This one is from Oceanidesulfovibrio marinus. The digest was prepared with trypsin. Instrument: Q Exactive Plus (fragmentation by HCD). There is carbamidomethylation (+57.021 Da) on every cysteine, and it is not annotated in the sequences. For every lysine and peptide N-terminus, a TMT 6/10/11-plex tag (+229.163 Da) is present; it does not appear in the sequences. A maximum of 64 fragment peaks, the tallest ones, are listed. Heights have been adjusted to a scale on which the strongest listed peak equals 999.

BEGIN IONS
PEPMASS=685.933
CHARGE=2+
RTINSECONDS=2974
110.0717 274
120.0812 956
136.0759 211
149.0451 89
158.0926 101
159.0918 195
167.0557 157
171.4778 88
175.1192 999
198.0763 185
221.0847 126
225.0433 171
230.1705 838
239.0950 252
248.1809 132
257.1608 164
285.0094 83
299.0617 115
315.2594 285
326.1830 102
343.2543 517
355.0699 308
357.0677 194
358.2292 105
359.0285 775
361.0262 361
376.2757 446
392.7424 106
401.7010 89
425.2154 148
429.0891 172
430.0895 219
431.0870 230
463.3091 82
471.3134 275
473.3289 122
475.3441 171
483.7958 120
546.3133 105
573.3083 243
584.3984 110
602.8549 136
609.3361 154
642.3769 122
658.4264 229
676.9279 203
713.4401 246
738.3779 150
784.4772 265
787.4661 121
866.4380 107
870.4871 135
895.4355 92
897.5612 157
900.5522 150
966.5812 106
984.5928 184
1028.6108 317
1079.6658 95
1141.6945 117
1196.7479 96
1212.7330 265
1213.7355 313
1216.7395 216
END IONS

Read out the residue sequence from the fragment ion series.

The precursor, m/z 685.933 with charge state 2+, has neutral mass 1369.851 Da.

y ladder as read from the C-terminus, with water plus a proton (19.018) as the base:
y1 175.1192: +156.1014 = R
y(n) 658.4264: +483.3072 = residues left unassigned
y(n) 787.4661: +129.0397 = E
y(n) 900.5522: +113.0861 = L/I
y(n) 1028.6108: +128.0586 = Q
Delta mass, final y ion to intact peptide (MH+): 342.25 = L/I with the terminal +229.16

b ions: N-terminus first, starting mass one proton (1.007):
b1 343.2543: +342.2470 = L/I with the terminal +229.16
b2 471.3134: +128.0591 = Q
b3 584.3984: +113.0850 = L/I
b4 713.4401: +129.0417 = E
b5 784.4772: +71.0371 = A
b6 897.5612: +113.0840 = L/I
b7 984.5928: +87.0316 = S
b9 1196.7479: +212.1551 = a gap (could be L/I + V, in either order)
Gap between the last b ion and the whole peptide (MH+, less water): 156.10 = R

Sequence with mass gaps: LQLEALS(212.1551 Da)R. L = Leu or Ile.

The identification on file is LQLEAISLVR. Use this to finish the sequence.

The gap of 212.1551 is LV, calculated 212.152.
Peptide mass: 1369.850 Da (calculated).

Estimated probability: 99%
Fragment matches:
- 175.1192: y1
- 230.1705: intact tag
- 343.2543: b1
- 1028.6108: y9
- 315.2594: a1
- 471.3134: b2
- 784.4772: b5
- 713.4401: b4
- 658.4264: y6
- 676.9279: parent-H2O++
- 984.5928: b7
- 257.1608: y2-NH3
- 897.5612: b6
- 900.5522: y8
- 787.4661: y7
- 584.3984: b3
- 966.5812: b7-H2O
- 158.0926: y1-NH3
- 1196.7479: b9
- 1079.6658: b8-H2O